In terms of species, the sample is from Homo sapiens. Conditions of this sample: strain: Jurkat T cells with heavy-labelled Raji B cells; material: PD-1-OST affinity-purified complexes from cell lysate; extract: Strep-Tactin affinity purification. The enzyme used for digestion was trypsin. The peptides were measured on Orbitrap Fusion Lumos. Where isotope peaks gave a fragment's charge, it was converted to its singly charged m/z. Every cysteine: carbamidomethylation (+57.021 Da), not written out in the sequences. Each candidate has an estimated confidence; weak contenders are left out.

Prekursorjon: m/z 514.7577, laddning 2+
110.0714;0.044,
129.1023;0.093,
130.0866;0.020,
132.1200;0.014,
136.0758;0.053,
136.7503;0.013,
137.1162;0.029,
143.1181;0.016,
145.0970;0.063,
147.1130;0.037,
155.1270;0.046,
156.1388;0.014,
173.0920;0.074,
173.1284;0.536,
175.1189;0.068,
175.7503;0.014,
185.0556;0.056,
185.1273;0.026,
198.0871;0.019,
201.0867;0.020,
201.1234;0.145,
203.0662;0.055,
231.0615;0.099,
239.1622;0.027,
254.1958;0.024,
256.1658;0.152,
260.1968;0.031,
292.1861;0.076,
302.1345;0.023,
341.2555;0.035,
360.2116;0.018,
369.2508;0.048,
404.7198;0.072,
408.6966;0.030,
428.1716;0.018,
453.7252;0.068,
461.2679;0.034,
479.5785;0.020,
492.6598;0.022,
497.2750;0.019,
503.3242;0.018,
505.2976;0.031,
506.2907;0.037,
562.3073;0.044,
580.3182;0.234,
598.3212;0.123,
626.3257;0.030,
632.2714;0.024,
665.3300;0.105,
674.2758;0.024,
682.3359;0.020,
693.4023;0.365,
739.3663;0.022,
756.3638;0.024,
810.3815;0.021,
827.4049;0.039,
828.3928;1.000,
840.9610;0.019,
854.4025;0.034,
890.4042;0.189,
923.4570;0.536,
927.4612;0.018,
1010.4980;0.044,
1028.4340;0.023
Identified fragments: 155.1270 (y1 +K[+8.0142]), 292.1861 (y2 +H), 505.2976 (y4 +NV), 665.3300 (y5 +C), 828.3928 (y6 +Y), 927.4612 (y7 +V), 201.1234 (b2 +TV), 137.1162 (y1-H2O), 173.1284 (a2), 110.0714 (imm(H)), 136.0758 (imm(Y))
Likeliest peptide: TVYCNVHK[+8.0142]
Match confidence: very high
Mods: a heavy SILAC label on K8
Calculated mass: 1027.5000 Da
Cleavages seen: 6 of 7
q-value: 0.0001
From protein: Transcription intermediary factor 1-beta (TRIM28, Q13263)
Location: 206-213
Protein's organism: Homo sapiens
Precursor neutral mass: 1027.501 Da
Order not shown by the fragments: N5-V6